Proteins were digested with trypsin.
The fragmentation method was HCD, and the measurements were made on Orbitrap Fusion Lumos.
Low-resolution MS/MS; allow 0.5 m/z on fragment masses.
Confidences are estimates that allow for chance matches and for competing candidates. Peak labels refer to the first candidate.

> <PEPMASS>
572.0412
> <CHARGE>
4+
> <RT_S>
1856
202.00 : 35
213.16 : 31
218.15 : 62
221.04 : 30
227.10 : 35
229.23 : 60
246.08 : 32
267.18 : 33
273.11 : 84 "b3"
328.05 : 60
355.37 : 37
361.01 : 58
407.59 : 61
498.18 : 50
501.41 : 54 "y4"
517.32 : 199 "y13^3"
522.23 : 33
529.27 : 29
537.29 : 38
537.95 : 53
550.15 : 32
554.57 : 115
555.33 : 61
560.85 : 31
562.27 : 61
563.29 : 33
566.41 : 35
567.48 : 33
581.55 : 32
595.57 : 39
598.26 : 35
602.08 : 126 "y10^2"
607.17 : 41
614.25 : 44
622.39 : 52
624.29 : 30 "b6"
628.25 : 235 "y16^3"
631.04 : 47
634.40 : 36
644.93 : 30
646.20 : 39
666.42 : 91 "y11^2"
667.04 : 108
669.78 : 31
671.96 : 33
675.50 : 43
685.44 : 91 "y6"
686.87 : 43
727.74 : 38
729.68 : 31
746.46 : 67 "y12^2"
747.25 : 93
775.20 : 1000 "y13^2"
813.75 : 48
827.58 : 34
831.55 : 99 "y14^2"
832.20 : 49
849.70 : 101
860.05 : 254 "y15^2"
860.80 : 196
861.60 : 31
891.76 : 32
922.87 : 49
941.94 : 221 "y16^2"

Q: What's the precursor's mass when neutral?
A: Result 2284.136 Da; calc: (m/z − 1.00728) × 4.

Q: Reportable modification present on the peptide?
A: Yes: carbamidomethylation on C9.

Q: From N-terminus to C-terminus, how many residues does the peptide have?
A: It contains 20 residues.

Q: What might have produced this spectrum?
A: {"ASNMYGIGC[Carbamidomethyl]EEFLKALTKPR": 0.99}

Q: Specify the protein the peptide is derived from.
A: Myosin-4 (unc-54, P02566), residues 382 to 401.

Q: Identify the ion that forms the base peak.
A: mz=775.20; ion=y13^2; description=the last 13 residues (GCEEFLKALTKPR), charge 2+

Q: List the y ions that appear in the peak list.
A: y4, y6, y10, y11, y12, y13, y14, y15 and y16.